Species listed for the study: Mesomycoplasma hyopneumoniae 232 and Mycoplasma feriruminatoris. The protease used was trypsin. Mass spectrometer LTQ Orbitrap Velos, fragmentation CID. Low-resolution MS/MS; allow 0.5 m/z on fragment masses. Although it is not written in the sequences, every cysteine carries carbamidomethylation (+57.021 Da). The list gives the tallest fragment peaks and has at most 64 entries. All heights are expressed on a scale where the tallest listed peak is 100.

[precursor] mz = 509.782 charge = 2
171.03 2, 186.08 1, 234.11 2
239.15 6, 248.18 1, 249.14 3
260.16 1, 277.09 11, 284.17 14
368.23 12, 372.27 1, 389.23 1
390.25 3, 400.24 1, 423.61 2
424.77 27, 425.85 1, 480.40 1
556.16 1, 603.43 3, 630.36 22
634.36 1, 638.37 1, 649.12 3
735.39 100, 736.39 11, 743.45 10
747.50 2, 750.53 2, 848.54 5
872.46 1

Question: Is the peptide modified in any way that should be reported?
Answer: No, none to report.

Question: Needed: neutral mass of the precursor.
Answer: In daltons, 1017.549, from (m/z − 1.00728) × 2.

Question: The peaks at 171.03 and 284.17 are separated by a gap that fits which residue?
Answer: The residue mass of leucine or isoleucine (L/I) is 113.08, which matches the gap of 113.14.

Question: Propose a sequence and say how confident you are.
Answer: GLIPNFETK [99%]

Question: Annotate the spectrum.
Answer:
m/z 735.39: y6
m/z 424.77: y7^2
m/z 284.17: b3
m/z 368.23: y6^2
m/z 736.39: y6+i
m/z 743.45: a7
m/z 848.54: y7
m/z 171.03: b2
m/z 872.46: b8
m/z 248.18: y2

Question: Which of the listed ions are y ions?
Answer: y2, y6 and y7.

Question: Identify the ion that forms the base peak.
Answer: m/z 735.39 is identified as y6, representing the last 6 residues (PNFETK), charge 1+.